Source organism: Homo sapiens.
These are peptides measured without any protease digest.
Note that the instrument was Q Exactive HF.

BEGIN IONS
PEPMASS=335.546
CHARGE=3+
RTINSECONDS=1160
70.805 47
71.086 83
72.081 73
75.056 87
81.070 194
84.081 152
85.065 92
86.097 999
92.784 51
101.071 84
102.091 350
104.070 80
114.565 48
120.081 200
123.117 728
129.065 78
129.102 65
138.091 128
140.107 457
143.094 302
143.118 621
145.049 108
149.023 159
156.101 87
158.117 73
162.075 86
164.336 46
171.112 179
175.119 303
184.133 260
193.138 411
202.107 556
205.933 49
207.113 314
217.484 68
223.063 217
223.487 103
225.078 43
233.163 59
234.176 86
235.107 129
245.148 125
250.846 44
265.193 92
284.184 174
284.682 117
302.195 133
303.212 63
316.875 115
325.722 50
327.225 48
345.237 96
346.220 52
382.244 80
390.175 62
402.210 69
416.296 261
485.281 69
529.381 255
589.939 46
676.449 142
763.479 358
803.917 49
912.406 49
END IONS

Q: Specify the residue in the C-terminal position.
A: Arginine, R.

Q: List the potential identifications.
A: AGISFIIKR [near certain, 99%]

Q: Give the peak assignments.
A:
y1 +R: 175.12
y2 +K: 303.21
y3 +I: 416.30
y4 +I: 529.38
y4++: 265.19
y5 +F: 676.45
y6 +S: 763.48
y6++: 382.24
b2 +AG: 129.07
a2: 101.07
imm. K-NH3: 84.08
imm. L/I: 86.10
imm. F: 120.08

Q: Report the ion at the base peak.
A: The peak at m/z 86.097 belongs to imm. L/I, i.e. the immonium ion of leucine or isoleucine.

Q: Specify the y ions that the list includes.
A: y1, y2, y3, y4, y5 and y6.

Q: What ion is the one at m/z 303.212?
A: At m/z 303.212: y2, corresponding to the last 2 residues (KR), charge 1+.

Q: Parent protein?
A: General transcription factor II-I (GTF2I, P78347), residues 178 to 186.